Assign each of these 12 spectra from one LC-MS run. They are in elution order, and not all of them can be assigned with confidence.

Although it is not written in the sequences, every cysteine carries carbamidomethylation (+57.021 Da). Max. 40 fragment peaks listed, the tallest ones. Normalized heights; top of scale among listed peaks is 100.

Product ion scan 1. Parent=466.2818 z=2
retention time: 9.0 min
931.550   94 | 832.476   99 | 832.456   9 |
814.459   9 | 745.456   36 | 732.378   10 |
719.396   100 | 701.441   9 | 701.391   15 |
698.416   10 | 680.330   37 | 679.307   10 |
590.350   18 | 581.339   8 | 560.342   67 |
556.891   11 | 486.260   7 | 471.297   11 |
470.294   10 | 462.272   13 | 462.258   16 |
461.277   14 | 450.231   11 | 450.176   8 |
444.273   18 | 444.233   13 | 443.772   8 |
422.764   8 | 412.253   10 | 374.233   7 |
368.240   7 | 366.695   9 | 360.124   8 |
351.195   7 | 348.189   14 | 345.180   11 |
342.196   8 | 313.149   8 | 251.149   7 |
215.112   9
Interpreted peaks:
462.258: y(4)
590.350: y(5)
719.396: y(6)
832.476: y(7)
342.196: b(3)
470.294: b(4)
698.416: b(6)
345.180: y(3)-H2O
701.391: y(6)-H2O
351.195: y(6)-H2O++
814.459: y(7)-H2O
931.550: precursor
Likeliest peptide: VLEKVESK
Confidence in the match: 70%
Next best: VIEKVESK, 15%
I/L variants: identical fragment masses.

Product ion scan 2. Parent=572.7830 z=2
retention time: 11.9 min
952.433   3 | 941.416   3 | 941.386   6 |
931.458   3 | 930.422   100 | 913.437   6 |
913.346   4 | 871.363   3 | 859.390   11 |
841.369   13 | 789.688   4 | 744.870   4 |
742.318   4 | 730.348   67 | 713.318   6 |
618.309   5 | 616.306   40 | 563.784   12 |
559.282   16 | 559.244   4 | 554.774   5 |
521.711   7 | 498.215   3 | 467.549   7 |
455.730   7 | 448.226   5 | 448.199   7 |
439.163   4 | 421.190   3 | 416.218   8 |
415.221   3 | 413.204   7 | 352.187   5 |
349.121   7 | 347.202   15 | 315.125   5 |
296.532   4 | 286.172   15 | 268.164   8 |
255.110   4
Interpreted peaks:
347.202: y(3)
559.282: y(5)
616.306: y(6)
730.348: y(7)
859.390: y(8)
930.422: y(9)
286.172: b(3)
415.221: b(4)
713.318: y(7)-NH3
841.369: y(8)-H2O
421.190: y(8)-H2O++
268.164: b(3)-H2O
952.433: b(10)-H2O
563.784: precursor-H2O++
Likeliest peptide: TIAENGPDATR
Confidence in the match: 99%
Next best: nothing close

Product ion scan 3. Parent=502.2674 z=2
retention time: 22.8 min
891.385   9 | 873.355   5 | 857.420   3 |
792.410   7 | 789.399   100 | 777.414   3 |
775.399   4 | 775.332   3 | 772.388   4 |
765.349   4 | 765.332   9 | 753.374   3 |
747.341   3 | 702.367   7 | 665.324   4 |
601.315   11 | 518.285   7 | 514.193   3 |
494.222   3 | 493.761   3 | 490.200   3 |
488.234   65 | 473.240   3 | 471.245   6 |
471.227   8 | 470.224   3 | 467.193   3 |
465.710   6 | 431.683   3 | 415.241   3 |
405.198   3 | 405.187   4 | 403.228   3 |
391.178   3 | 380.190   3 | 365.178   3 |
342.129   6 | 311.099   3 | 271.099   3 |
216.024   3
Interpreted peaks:
391.178: y(3)
488.234: y(4)
601.315: y(5)
702.367: y(6)
789.399: y(7)
857.420: b(8)
470.224: y(4)-H2O
493.761: precursor-NH3++
342.129: internal-PED
Likeliest peptide: TISTLPEDK
Confidence in the match: 99%
Next best: nothing close

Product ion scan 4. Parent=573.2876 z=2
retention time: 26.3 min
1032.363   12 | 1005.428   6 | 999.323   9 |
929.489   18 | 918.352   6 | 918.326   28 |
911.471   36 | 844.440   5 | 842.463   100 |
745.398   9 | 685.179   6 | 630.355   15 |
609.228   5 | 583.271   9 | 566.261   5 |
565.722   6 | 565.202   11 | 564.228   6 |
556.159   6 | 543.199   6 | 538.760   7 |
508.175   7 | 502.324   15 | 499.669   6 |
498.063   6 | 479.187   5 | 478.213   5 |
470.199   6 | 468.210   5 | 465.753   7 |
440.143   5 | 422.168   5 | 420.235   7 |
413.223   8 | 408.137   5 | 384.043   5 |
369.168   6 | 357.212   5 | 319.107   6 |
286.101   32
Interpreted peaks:
502.324: y(4)
745.398: y(6)
842.463: y(7)
929.489: y(8)
413.223: y(7)-NH3++
911.471: y(8)-H2O
286.101: b(3)-H2O
583.271: internal-PNEEL
Likeliest peptide: ESSPNEELIK
Confidence in the match: 90%
Next best: nothing close

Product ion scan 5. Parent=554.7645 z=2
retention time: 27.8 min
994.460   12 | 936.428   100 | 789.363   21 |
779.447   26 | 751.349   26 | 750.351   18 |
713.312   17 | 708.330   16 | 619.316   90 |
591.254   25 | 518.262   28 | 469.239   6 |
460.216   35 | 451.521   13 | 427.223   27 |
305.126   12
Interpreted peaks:
518.262: y(5)
619.316: y(6)
750.351: y(7)
936.428: y(8)
591.254: b(5)
Likeliest peptide: TAWMTANASR
Confidence in the match: 90%
Next best: nothing close

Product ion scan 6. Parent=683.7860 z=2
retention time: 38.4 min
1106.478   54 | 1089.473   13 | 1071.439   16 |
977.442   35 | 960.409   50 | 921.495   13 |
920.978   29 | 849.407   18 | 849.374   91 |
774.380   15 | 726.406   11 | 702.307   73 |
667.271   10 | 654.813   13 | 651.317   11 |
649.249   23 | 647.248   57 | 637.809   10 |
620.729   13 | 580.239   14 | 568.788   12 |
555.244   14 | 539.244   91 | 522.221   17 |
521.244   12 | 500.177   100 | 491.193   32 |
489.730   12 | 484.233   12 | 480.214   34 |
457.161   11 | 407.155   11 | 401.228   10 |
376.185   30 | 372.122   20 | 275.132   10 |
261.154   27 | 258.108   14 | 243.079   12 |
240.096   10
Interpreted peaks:
261.154: y(2)
376.185: y(3)
539.244: y(4)
702.307: y(5)
849.374: y(6)
977.442: y(7)
1106.478: y(8)
522.221: y(4)-NH3
960.409: y(7)-NH3
480.214: y(7)-H2O++
243.079: b(2)-H2O
372.122: b(3)-H2O
500.177: b(4)-H2O
647.248: b(5)-H2O
240.096: internal-EQ-H2O
258.108: internal-EQ
Likeliest peptide: EMEQFYYDNK
Confidence in the match: 99%
Next best: nothing close

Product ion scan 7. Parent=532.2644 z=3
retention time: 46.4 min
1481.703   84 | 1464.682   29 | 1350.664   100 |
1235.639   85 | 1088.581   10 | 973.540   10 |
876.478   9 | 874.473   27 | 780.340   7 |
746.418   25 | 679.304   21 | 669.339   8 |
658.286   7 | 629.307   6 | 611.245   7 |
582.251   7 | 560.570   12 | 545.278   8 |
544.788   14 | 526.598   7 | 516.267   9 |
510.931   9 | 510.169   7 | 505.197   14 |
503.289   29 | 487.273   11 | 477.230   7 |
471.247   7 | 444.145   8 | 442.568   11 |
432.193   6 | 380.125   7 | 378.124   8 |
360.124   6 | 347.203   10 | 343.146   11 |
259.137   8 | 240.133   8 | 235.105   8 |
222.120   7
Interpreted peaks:
503.289: y(4)
746.418: y(6)
874.473: y(7)
973.540: y(8)
487.273: y(8)++
544.788: y(9)++
1235.639: y(10)
1350.664: y(11)
1481.703: y(12)
259.137: y(2)-NH3
1464.682: y(12)-NH3
526.598: precursor-NH3+++
Likeliest peptide: IMDFDVQKDQVTR
Confidence in the match: 90%
Next best: nothing close

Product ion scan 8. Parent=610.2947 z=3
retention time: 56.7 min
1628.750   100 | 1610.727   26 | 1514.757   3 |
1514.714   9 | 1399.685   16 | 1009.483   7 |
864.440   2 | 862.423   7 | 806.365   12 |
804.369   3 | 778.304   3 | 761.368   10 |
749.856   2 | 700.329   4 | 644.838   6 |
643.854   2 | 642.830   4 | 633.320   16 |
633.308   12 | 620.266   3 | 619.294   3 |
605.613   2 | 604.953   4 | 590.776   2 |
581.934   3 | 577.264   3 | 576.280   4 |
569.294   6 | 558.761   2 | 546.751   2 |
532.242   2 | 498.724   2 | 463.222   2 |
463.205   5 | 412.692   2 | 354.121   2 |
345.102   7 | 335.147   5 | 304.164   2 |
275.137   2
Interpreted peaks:
335.147: y(2)
463.205: y(3)
633.308: y(5)
761.368: y(6)
862.423: y(7)
1009.483: y(8)
569.294: y(9)++
642.830: y(10)++
1399.685: y(11)
700.329: y(11)++
1514.714: y(12)
1628.750: y(13)
1610.727: y(13)-H2O
806.365: y(13)-NH3++
345.102: internal-NDD
Likeliest peptide: SINDDFKFTQGIQCR
Confidence in the match: 99%
Next best: nothing close

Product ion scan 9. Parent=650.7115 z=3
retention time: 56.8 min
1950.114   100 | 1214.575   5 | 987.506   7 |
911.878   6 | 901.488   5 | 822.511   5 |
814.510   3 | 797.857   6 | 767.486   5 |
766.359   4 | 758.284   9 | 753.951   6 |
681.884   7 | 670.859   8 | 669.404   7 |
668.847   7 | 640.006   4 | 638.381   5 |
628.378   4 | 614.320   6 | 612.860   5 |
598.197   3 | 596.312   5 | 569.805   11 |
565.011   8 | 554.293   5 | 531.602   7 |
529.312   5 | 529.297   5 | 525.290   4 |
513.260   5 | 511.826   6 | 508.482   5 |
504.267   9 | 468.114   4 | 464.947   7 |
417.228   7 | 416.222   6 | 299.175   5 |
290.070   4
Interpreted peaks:
416.222: y(4)
529.312: y(5)
628.378: y(6)
511.826: y(10)++
614.320: b(5)
513.260: b(9)++
569.805: b(10)++
596.312: b(5)-H2O
504.267: b(9)-H2O++
1950.114: precursor
Likeliest peptide: EENKLGEKPIIAVLPGSR
Confidence in the match: 90%
Next best: nothing close

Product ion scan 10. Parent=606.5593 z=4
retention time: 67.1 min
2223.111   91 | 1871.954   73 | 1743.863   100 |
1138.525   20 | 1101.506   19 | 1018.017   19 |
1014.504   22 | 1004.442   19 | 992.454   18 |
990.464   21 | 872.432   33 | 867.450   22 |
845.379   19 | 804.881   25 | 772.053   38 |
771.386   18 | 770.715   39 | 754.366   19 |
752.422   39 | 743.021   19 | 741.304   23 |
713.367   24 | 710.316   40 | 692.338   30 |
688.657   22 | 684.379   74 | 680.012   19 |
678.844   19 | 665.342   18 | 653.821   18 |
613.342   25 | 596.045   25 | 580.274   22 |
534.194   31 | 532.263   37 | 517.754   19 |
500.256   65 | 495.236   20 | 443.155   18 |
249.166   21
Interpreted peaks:
752.422: y(6)
867.450: y(7)
1014.504: y(8)
1743.863: y(14)
872.432: y(14)++
1871.954: y(15)
1018.017: y(16)++
2223.111: y(18)
770.715: y(19)+++
495.236: b(9)-NH3++
Likeliest peptide: LSSTYKPNDKFQFDYDILTK
Confidence in the match: 90%
Next best: nothing close

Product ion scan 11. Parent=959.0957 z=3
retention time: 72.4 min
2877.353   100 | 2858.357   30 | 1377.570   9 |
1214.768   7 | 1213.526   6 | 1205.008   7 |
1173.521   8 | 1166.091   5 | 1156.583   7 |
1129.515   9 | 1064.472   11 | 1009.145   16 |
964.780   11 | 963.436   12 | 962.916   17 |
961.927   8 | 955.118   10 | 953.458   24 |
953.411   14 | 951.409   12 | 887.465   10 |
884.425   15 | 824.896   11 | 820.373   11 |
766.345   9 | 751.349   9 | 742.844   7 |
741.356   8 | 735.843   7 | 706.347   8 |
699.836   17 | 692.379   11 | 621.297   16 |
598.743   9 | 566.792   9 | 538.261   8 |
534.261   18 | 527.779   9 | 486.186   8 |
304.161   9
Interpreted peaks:
304.161: y(2)
534.261: y(4)
820.373: y(7)
951.409: y(8)
1213.526: y(10)
961.927: y(16)++
953.458: b(8)
699.836: b(12)++
962.916: b(16)++
598.743: y(10)-NH3++
741.356: b(13)-H2O++
953.411: precursor-NH3+++
Likeliest peptide: KGYQTIMMPGQYTYFDMAQSETER
Confidence in the match: 90%
Next best: nothing close

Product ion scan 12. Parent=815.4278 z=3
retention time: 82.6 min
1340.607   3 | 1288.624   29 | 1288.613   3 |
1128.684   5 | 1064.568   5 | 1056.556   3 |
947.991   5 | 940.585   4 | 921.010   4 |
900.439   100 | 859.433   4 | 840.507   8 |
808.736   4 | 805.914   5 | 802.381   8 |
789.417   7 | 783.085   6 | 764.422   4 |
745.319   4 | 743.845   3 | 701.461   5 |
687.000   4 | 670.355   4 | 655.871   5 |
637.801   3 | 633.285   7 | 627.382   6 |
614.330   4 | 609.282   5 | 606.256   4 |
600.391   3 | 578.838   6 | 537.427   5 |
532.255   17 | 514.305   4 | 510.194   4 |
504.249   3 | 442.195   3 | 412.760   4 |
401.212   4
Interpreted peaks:
633.285: y(5)
900.439: y(8)
532.255: y(9)++
1288.613: y(12)
802.381: y(15)++
514.305: b(5)
627.382: b(6)
940.585: b(9)
743.845: y(14)-H2O++
Likeliest peptide: FGIPVLTLVDTPGAYPGLEAEER
Confidence in the match: 90%
Next best: nothing close

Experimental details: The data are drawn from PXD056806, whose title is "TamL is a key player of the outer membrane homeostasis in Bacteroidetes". The sample comes from Flavobacterium johnsoniae. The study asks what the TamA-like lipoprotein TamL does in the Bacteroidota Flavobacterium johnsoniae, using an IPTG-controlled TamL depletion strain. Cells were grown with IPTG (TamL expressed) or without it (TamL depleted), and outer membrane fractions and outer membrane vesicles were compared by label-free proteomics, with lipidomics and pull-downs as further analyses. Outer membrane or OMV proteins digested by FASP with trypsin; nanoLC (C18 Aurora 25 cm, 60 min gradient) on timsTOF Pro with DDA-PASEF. Sample conditions: medium: CYE medium. The protease here was trypsin. Run on timsTOF Pro.